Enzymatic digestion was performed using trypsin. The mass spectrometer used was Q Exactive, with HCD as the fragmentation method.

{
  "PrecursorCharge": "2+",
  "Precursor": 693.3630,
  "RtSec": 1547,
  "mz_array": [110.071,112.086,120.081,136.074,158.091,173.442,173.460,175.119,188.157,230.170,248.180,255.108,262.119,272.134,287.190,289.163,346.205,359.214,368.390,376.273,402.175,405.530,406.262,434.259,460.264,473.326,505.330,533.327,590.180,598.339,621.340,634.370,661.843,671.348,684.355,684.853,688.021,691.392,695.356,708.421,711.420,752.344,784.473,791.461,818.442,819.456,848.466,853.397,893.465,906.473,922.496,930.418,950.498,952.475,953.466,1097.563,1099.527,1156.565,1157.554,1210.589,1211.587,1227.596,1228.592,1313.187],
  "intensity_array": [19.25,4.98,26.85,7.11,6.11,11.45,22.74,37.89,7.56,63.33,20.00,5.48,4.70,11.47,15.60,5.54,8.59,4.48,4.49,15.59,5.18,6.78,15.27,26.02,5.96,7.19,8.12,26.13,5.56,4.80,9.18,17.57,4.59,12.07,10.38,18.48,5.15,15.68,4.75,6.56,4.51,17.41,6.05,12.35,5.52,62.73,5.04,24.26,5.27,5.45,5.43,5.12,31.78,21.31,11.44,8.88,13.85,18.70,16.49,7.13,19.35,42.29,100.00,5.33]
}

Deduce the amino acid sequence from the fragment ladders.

The precursor, m/z 693.3630 with charge state 2+, has neutral mass 1384.711 Da.

y fragments, read from the C-terminus, starting with one water and one proton (19.018):
y1 175.119: +156.101 = R
y2 289.163: +114.044 = N
y 752.344: +463.181 = an unresolved gap
y 853.397: +101.053 = T
y 952.475: +99.078 = V
y 1099.527: +147.052 = F
How far from the last y ion to MH+? 286.19 = G with the terminal +229.16

Stepping through the b ions from the N-terminus, beginning from a proton (1.007):
b1 287.190: +286.183 = G with the terminal +229.16
b2 434.259: +147.069 = F
b3 533.327: +99.068 = V
b4 634.370: +101.043 = T
b5 691.392: +57.022 = G
b6 819.456: +128.064 = Q
b7 950.498: +131.042 = M
b8 1097.563: +147.065 = F
b9 1211.587: +114.024 = N
Subtracting water and the last b ion from MH+: 156.12 = R

(tmt)-GFVTGQMFNR matches; calculated mass 1384.712 Da.

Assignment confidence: 0.99
Peak assignments:
- y1, 175.119
- y2, 289.163
- y6, 752.344
- y7, 853.397
- y8, 952.475
- y9, 1099.527
- b1, 287.190
- b2, 434.259
- b3, 533.327
- b4, 634.370
- b5, 691.392
- b6, 819.456
- b7, 950.498
- b8, 1097.563
- b9, 1211.587
- y1-17, 158.091
- y2-17, 272.134
- a2, 406.262
- a3, 505.330
- a6, 791.461
- a7, 922.496
- precursor-18^2+, 684.355
- precursor-17^2+, 684.853
- internal-FN, 262.119
- Imm-R-17, 112.086
- Imm-F, 120.081
- whole tag, 230.170